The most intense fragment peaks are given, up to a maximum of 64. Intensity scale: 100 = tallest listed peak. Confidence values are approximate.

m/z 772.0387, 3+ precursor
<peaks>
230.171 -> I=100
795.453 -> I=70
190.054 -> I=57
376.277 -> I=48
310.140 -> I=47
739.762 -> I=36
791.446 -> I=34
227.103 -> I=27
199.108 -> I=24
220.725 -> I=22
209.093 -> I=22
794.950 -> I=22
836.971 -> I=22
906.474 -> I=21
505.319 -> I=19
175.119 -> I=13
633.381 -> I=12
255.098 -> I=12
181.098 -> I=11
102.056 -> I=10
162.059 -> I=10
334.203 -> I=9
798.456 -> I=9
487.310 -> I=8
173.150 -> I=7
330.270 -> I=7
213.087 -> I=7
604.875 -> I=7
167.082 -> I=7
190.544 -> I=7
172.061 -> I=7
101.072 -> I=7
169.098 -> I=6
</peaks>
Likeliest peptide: [+42.0106]-M[+15.9949]EPET[+79.9663]PEK[+229.1629]VDSAQEK[+229.1629] (prob. 0.99)
Modifications: acetylation on the N-terminus, oxidation on M1, phosphorylation on T5, a TMT 6/10/11-plex tag on K8 and a TMT 6/10/11-plex tag on K15
Chemical formula: C89[13C]8H159N20[15N]2O38PS
Cleavages seen: 7 of 14
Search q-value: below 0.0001
Source protein: Jouberin (Ahi1, Q8K3E5)
Protein positions: 1-15
Order not shown by the fragments: E2-T5, P6-V9, S11-A12
Peaks accounted for: imm. Q at 101.07 | imm. E at 102.06 | a1 at 162.06 | b1 at 190.05 | tag ion at 230.17 | b2-CH4SO at 255.10 | y1 at 376.28 | y2-H2O at 487.31 | y2 at 505.32 | y3 at 633.38 | y5 at 791.45 | y10++ at 794.95 | internal PEK[+229.1629]VD at 798.46 | y6 at 906.47

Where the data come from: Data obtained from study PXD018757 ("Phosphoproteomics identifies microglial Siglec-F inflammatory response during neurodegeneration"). The sample is from Mus musculus. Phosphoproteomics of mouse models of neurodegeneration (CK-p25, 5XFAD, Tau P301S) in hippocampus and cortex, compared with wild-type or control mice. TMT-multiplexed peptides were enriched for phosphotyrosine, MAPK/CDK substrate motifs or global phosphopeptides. Conditions of this sample: method: TMT labelled, phosphopeptide enrichment, LC-MS/MS. Cleavage enzyme: trypsin. Precursors were fragmented using HCD.